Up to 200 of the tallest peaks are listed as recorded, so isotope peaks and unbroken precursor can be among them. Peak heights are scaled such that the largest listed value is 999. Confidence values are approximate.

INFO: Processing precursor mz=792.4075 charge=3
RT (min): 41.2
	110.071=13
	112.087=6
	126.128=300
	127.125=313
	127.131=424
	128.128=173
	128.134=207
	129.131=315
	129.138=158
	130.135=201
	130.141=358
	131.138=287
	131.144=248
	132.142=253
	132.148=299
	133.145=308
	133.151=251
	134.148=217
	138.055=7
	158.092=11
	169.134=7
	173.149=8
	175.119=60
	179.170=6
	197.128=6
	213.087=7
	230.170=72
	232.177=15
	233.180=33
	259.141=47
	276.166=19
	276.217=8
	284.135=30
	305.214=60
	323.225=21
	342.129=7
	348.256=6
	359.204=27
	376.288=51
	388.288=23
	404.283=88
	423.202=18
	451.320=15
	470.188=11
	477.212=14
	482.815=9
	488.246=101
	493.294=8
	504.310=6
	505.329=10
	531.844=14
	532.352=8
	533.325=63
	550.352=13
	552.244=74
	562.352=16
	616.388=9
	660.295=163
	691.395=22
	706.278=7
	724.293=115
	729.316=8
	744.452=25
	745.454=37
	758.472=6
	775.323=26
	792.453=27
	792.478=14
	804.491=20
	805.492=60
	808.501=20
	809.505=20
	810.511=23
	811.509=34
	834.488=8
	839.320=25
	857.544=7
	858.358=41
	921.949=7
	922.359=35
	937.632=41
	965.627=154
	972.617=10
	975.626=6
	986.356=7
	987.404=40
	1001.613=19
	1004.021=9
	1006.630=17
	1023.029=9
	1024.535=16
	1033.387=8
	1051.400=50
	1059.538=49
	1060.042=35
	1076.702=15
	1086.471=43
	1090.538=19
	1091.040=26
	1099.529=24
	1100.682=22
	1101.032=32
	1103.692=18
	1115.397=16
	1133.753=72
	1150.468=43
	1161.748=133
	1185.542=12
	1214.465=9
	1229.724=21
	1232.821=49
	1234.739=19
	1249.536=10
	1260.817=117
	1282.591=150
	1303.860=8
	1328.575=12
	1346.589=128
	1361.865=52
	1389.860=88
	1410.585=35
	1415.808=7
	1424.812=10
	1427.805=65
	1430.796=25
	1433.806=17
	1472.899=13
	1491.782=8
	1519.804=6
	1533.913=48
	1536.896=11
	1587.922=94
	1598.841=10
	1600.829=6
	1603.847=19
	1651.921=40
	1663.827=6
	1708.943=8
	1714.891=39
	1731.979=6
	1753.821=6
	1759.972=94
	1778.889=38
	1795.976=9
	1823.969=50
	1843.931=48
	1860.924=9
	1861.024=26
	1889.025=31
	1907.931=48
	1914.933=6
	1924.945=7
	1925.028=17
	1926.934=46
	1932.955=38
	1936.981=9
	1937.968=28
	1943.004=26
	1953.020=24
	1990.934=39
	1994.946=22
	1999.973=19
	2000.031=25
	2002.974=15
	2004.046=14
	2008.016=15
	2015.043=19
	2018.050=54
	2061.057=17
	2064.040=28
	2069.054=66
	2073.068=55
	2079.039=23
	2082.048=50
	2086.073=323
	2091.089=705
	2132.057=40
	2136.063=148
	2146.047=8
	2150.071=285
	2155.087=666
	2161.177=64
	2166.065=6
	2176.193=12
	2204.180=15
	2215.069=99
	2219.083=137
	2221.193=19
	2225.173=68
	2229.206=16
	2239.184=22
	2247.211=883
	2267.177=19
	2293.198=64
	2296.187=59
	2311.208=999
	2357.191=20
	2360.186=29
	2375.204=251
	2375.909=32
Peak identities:
* 175.119 = y1 +R
* 276.166 = y2 +T
* 423.202 = y3 +M(ox)
* 552.244 = y4 +E
* 724.293 = y6 +GD
* 839.320 = y7 +D
* 986.356 = y8 +M(ox)
* 1115.397 = y9 +E
* 1214.465 = y10 +V
* 1410.585 = y12 +PV
* 921.949 = y13++ +K(tmtpro)
* 404.283 = b1 +(tmtpro)-V
* 533.325 = b2 +E
* 965.627 = b3 +K(tmtpro)
* 531.844 = b4++ +P
* 1161.748 = b5 +V
* 1260.817 = b6 +V
* 1389.860 = b7 +E
* 1536.896 = b8 +M(ox)
* 1651.921 = b9 +D
* 1708.943 = b10 +G
* 1823.969 = b11 +D
* 1953.020 = b12 +E
* 158.092 = y1-NH3
* 259.141 = y2-NH3
* 359.204 = y3-CH4SO
* 488.246 = y4-CH4SO
* 660.295 = y6-CH4SO
* 706.278 = y6-H2O
* 775.323 = y7-CH4SO
* 922.359 = y8-CH4SO
* 1051.400 = y9-CH4SO
* 1150.468 = y10-CH4SO
* 1249.536 = y11-CH4SO
* 1346.589 = y12-CH4SO
* 1778.889 = y13-CH4SO
* 1907.931 = y14-CH4SO
* 1472.899 = b8-CH4SO
* 1587.922 = b9-CH4SO
* 1759.972 = b11-CH4SO
* 1889.025 = b12-CH4SO
* 2082.048 = b13-H2O
* 376.288 = a1
* 505.329 = a2
* 937.632 = a3
* 1133.753 = a5
* 1232.821 = a6
* 1361.865 = a7
* 1795.976 = a11
* 1925.028 = a12
* 2375.204 = parent
* 112.087 = imm(R-NH3)
* 305.214 = intact tag
* 126.128 = reporter ion
* 127.125 = reporter ion
* 127.131 = reporter ion
* 128.128 = reporter ion
* 128.134 = reporter ion
* 129.131 = reporter ion
* 129.138 = reporter ion
* 130.135 = reporter ion
* 130.141 = reporter ion
* 131.138 = reporter ion
* 131.144 = reporter ion
* 132.142 = reporter ion
* 132.148 = reporter ion
* 133.145 = reporter ion
* 133.151 = reporter ion
* 134.148 = reporter ion
Proposed sequence: (tmtpro)-VEK(tmtpro)PVVEM(ox)DGDEM(ox)TR
Conf.: 0.90
Formula: C87[13C]14H169N21[15N]4O35S2
Monoisotopic mass: 2374.2005 Da
Error: +0.1 ppm
Backbone bonds with an ion: 14 of 14
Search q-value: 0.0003
Precursor neutral mass: 2374.201 Da

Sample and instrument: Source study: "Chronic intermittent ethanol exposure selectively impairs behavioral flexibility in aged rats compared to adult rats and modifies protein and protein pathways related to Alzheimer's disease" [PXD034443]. Sample from Rattus norvegicus. The sample: material: hippocampus; time: young adult (8 weeks old at start); tmt mix: ethanol gavage and water gavage rats; fraction: 19. Proteins were cut into peptides with trypsin. Recorded on Q Exactive HF.